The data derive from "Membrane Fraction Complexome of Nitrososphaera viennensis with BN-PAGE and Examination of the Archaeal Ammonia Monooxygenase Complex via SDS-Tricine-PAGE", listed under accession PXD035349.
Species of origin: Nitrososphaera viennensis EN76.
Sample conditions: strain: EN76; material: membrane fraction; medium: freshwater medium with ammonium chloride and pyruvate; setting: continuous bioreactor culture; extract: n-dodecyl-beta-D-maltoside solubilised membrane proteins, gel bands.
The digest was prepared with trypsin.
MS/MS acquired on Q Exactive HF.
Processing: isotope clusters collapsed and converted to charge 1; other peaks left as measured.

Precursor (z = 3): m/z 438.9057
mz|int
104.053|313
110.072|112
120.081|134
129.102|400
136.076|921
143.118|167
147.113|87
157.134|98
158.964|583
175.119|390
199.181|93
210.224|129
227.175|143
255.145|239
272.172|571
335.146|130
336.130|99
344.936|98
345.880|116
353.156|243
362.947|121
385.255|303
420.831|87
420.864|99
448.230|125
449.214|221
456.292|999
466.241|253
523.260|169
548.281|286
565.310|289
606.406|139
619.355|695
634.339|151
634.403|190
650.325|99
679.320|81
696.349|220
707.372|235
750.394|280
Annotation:
175.119: y1 +R
272.172: y2 +P
385.255: y3 +I
456.292: y4 +A
619.355: y5 +Y
750.394: y6 +M
353.156: b3 +QSH
466.241: b4 +I
565.310: b5 +V
696.349: b6 +M
255.145: y2-NH3
335.146: b3-H2O
336.130: b3-NH3
448.230: b4-H2O
449.214: b4-NH3
548.281: b5-NH3
679.320: b6-NH3
104.053: immonium M
110.072: immonium H
136.076: immonium Y
Best hit: QSHIVMYAIPR
Estimated confidence: high
Modified residues: none
Molecular formula: C59H95N17O15S
Theoretical neutral mass: 1313.6914 Da
Mass error: +2.9 ppm
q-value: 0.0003
Protein: Uncharacterized protein (NVIE_028890, A0A060HPV5)
Observed mass: 1313.695 Da